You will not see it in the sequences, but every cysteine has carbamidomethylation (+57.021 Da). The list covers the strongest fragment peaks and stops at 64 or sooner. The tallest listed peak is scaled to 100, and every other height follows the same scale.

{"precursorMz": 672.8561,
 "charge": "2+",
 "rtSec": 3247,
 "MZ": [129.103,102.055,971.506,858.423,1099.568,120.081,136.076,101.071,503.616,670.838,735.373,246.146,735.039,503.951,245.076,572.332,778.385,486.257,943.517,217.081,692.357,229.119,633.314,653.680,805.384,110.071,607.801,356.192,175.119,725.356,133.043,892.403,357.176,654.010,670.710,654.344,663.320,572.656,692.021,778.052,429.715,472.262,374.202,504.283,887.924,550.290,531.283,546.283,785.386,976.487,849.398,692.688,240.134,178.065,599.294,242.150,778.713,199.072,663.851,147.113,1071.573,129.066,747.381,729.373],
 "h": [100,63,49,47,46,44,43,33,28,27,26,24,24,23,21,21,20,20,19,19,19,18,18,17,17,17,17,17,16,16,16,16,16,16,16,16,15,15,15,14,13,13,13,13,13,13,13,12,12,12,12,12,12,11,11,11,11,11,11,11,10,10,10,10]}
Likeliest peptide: FNQRSPQLQNL
Assignment confidence: confident
Mods: none
Elemental formula: C58H93N19O18
Calculated mass: 1343.6946 Da
Error: +2.3 ppm
Explained intensity: 32%
Cleavages seen: 5 of 10
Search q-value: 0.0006
Peptide ends: one end was not made by the enzyme
Order taken from the database: F1-R4, P6-Q7, N10-L11
Fragment annotation: 101.071 is Q immonium, 120.081 is F immonium, 229.119 is y2-NH3, 246.146 is y2, 356.192 is y3-H2O, 357.176 is y3-NH3, 374.202 is y3, 429.715 is b7²⁺, 486.257 is b8²⁺, 546.283 is b4, 550.290 is b9²⁺, 633.314 is b5, 663.851 is prec-H2O²⁺, 858.423 is b7, 943.517 is a8, 971.506 is b8, 1071.573 is a9, 1099.568 is b9

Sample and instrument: Sample conditions: material: tempeh; extract: SDS lysate, S-Trap tryptic peptides. Cleavage enzyme: trypsin. The spectra come from Orbitrap Exploris 480, and fragmentation was by HCD.